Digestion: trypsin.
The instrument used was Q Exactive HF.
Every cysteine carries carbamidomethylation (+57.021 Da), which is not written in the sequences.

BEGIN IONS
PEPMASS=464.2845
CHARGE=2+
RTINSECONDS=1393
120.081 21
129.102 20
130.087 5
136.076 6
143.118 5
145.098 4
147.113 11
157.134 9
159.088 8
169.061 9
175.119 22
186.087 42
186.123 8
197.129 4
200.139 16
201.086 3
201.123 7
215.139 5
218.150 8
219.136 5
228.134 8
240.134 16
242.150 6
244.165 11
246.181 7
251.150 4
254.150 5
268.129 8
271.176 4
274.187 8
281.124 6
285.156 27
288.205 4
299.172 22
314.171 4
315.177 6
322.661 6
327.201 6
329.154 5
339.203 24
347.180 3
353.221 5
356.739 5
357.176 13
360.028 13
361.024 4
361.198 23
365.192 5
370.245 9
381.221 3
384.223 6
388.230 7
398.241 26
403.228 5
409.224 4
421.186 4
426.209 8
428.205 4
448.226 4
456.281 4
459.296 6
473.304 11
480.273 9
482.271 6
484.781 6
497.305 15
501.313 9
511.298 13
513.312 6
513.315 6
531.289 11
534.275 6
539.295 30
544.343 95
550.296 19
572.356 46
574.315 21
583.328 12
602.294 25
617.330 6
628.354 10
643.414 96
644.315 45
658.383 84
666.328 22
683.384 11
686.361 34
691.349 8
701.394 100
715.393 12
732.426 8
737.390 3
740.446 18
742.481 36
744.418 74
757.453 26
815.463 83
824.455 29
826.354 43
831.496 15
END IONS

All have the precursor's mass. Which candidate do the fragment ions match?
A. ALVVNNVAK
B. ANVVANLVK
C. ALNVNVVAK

The answer is ANVVANLVK, option B.

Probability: 99%
Annotation:
| m/z | ion |
|---|---|
| 643.414 | y6 |
| 544.343 | y5 |
| 186.087 | b2 |
| 742.481 | y7 |
| 285.156 | b3 |
| 398.241 | int VANL |
| 299.172 | int ANL |
| 129.102 | y1-H2O |
| 147.113 | y1 |
| 473.304 | y4 |
| 169.061 | b2-NH3 |
| 268.129 | b3-NH3 |
| 246.181 | y2 |
| 327.201 | int NLV |
| 384.223 | b4 |
| 130.087 | y1-NH3 |
| 456.281 | y4-NH3 |
Likely interfering peptide: GRDPLFVPCTPK (3+, m/z 462.91): y2 244.165, b3 329.154, b4 426.209, b5 539.295, y5 602.294, b6 686.361